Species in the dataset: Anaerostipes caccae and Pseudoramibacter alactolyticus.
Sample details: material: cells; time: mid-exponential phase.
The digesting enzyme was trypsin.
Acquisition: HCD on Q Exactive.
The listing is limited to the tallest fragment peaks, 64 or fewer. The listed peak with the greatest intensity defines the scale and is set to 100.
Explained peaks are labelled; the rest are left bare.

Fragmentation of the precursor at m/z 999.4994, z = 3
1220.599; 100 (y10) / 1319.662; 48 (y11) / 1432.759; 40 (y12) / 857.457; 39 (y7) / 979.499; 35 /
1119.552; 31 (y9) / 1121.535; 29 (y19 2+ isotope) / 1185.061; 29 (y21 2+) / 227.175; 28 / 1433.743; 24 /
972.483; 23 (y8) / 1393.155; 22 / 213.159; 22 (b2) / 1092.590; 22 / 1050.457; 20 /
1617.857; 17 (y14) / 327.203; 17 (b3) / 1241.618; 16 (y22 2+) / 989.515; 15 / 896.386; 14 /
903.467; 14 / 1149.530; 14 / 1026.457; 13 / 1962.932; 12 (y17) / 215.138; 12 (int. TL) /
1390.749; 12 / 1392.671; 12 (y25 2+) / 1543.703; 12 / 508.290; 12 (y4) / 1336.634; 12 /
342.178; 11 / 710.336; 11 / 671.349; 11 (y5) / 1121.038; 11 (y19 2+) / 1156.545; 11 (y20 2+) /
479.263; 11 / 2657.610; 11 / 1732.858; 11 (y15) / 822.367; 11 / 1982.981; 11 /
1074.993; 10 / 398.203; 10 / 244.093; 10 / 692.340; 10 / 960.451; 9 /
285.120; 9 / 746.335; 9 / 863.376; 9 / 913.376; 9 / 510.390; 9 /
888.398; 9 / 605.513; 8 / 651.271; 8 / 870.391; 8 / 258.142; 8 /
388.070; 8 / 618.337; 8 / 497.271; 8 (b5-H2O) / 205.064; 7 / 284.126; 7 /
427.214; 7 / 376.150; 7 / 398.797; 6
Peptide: VINSTLGAFMDDDGKLVTFDSVYSVFR
Match confidence: 99%
Modified residues: none | Molecular formula: C135H206N32O43S | Calculated mass: 2995.4637 Da | Precursor mass error: +4.2 ppm | Protein: Aminotransferase, class I/II (HMP0721_0559, E6MEX6) | Protein positions: 42-68 | Species: Pseudoramibacter alactolyticus | Residues whose order the peaks leave open: V1-I2, S4-T5, F9-M10, G14-K15, S21-V22, S24-R27